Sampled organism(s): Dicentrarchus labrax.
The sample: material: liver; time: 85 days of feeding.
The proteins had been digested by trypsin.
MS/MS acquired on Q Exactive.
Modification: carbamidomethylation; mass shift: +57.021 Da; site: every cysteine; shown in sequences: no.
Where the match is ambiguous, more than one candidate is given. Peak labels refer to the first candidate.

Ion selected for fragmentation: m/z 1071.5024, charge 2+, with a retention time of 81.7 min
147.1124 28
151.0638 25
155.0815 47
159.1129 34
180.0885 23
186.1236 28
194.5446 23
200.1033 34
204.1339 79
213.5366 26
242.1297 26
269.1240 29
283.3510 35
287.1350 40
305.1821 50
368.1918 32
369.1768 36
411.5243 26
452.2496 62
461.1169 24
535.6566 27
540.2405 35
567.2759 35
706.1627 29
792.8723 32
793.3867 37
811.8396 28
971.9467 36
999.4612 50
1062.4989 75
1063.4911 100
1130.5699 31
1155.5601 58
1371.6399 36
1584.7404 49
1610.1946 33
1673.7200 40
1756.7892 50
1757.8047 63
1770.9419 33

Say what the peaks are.
y1 147.1124
PG internal 155.0815
y2-18 186.1236
b2 200.1033
y2 204.1339
b3-18 269.1240
b3 287.1350
y3 305.1821
b4-18 368.1918
b4-17 369.1768
y4 452.2496
b6-18 540.2405
y5 567.2759
y14^2 792.8723
y18^2 971.9467
y9 999.4612
precursor-18^2 1062.4989
y10 1155.5601
y12 1371.6399
y14 1584.7404
b16-17 1673.7200
y16 1756.7892
y16 iso1 1757.8047

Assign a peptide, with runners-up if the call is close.
#1 QASVGDVNTDRPGMFDFTGK [high]

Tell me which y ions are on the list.
y1, y2, y3, y4, y5, y9, y10, y12, y14, y16 and y18.